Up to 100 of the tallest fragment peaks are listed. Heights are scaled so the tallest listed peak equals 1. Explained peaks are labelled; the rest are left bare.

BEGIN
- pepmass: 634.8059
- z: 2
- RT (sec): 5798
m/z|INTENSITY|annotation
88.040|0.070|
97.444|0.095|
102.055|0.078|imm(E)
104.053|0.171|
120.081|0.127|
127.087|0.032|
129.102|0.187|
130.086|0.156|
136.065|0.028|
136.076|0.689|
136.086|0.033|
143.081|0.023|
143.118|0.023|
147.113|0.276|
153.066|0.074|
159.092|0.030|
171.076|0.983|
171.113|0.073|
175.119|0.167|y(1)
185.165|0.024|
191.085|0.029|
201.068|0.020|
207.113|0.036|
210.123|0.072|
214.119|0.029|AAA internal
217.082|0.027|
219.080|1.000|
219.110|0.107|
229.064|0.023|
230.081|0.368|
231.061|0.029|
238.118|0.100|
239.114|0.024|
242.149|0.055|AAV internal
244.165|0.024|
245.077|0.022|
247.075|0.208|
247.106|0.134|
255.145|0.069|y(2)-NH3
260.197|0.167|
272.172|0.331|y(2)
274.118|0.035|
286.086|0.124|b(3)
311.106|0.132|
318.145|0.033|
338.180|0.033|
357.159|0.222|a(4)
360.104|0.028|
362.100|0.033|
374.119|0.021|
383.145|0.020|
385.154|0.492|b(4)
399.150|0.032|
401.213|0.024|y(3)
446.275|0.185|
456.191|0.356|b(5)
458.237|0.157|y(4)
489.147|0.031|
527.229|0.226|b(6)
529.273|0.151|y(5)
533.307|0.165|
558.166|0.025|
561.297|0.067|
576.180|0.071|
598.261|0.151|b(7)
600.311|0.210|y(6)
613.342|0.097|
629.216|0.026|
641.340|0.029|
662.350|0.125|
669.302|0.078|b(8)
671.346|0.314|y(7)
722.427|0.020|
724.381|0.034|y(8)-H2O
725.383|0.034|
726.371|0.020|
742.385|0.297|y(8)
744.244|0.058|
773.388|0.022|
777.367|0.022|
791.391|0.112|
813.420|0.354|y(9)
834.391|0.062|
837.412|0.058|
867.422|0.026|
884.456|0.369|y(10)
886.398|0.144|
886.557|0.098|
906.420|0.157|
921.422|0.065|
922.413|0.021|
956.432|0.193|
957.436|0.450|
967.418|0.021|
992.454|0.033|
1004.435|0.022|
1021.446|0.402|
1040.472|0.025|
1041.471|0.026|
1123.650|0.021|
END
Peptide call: C(pyrocam)AAVAAAAAAGEPR
Match probability: 0.70
Alternative assignments: something unlisted - 0.30
Precursor neutral mass: 1267.597 Da

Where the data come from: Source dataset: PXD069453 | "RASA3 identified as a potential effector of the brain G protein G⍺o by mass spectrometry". Sample source (organism): Mus musculus. Recorded for this sample: material: whole brain lysate immunoprecipitate; treatment: anti-Gαo IP, GTPγS; dose: 100 µM nucleotide; extract: gel plug in-gel tryptic digest. Enzyme used for proteolysis: trypsin. MS instrument: Q Exactive Plus | fragmentation: HCD.